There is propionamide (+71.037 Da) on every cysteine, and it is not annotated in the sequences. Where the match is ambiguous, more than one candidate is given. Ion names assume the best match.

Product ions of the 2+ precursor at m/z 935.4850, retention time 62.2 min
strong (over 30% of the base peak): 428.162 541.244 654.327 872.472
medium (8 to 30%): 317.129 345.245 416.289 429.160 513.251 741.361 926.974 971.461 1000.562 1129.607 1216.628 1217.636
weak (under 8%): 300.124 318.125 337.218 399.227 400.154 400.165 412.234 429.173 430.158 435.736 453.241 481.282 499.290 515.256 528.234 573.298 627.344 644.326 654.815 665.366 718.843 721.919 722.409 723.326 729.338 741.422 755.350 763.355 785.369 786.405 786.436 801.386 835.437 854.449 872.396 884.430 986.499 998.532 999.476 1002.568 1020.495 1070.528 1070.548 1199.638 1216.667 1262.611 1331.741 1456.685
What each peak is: b5 541.244, y8 872.472, b4 428.162, b6 654.327, y11 13C 1217.636, y10 1129.607, y11 1216.628, internal GMQ 317.129, y4 416.289, b7 741.361, a5 513.251, y9 1000.562, y3 345.245, parent-NH3^2 926.974, a4 400.165, b13-H2O^2 718.843, y12^2 665.366, y13^2 721.919, b12-NH3^2 654.815, b14^2 763.355, y11-NH3 1199.638, y8-H2O 854.449
Peptide call: (pyro)-EGMQLISEKPETEAVVK
Certainty: 0.75

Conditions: Species of origin: Homo sapiens. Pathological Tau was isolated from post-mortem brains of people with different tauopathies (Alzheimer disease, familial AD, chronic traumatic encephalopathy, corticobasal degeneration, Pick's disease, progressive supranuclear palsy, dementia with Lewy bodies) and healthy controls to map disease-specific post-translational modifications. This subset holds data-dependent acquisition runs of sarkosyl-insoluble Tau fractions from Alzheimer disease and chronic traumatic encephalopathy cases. Proteolysis was carried out with trypsin. Instrument = timsTOF Pro.